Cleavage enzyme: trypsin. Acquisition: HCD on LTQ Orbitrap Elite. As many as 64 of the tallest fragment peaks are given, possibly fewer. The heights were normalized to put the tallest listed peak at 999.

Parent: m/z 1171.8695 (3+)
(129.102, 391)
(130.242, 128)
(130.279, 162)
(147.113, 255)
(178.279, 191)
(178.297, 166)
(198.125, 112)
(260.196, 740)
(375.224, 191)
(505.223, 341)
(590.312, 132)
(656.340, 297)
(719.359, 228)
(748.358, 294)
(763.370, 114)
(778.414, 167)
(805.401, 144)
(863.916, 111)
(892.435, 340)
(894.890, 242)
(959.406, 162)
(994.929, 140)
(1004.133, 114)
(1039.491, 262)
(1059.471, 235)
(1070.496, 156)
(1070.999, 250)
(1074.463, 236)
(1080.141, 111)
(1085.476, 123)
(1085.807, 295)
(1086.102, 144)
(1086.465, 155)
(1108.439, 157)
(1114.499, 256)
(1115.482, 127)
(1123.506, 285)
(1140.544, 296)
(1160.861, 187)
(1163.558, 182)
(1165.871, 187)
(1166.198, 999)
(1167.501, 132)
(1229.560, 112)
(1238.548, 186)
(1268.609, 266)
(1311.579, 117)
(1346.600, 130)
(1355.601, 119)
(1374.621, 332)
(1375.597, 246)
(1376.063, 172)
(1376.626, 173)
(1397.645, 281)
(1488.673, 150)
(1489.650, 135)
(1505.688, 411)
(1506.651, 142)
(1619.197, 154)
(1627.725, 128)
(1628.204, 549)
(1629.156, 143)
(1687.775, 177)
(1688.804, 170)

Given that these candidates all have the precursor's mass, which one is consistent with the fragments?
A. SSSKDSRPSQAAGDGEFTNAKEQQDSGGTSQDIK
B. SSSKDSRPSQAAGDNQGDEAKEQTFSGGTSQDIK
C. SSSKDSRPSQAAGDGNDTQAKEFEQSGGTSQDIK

It is B, SSSKDSRPSQAAGDNQGDEAKEQTFSGGTSQDIK. Count the b and y ions that match: 12 for A, 22 for B and 12 for C.

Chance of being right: 99%
Peak assignments:
1166.198 → parent-NH3³⁺
260.196 → y2
129.102 → y1-H2O
505.223 → b5
892.435 → y9
1374.621 → b14
1140.544 → y11
748.358 → b7
1123.506 → b22²⁺
1397.645 → y13
1268.609 → y12
1039.491 → y10
1114.499 → b11-NH3
147.113 → y1
1070.999 → y20²⁺+i
894.890 → b18²⁺
375.224 → y3
1165.871 → parent-H2O³⁺
959.406 → b19²⁺
1070.496 → y20²⁺
1619.197 → b32-NH3²⁺
1488.673 → b15
805.401 → y8
994.929 → b20²⁺
590.312 → y5
1346.600 → b26-NH3²⁺
1627.725 → b32²⁺
1311.579 → b25²⁺
763.370 → y14²⁺